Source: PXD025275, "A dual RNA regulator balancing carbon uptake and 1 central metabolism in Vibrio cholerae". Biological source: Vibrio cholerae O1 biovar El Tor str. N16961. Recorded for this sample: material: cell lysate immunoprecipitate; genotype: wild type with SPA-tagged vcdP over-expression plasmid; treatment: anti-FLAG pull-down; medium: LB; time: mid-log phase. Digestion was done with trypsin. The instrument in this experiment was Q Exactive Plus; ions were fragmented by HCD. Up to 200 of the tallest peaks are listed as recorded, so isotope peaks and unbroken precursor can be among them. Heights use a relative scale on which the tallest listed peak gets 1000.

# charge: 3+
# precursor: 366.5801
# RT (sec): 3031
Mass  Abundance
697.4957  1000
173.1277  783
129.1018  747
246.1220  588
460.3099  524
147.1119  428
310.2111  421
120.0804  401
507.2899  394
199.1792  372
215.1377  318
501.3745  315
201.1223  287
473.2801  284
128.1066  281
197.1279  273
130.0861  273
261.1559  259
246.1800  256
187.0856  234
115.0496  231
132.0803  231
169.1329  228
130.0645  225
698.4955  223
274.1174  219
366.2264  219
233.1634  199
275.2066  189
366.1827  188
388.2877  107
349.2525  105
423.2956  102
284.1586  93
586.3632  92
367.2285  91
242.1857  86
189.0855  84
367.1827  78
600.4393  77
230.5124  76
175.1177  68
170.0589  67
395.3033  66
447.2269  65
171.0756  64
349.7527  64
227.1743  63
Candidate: VTSLPVLIKK
Estimated probability: 99%
Chemical formula: C52H96N12O13 | Precursor error: -3.2 ppm | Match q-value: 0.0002 | Organism: Vibrio cholerae | Measured neutral mass: 1096.718 Da | Order not fixed by the main ion series: V1-T2, S3-L4
Explained peaks:
y1-H2O+: 129.1018
y1-NH3+: 130.0861
y1+: 147.1119
a2+: 173.1277
b2+: 201.1223
y2+: 275.2066
LPV internal: 310.2111
y6++: 349.2525
y6++ isotope: 349.7527
y3+: 388.2877
LPVL internal: 423.2956
y4+: 501.3745
y5+: 600.4393
y6+: 697.4957
y6+ isotope: 698.4955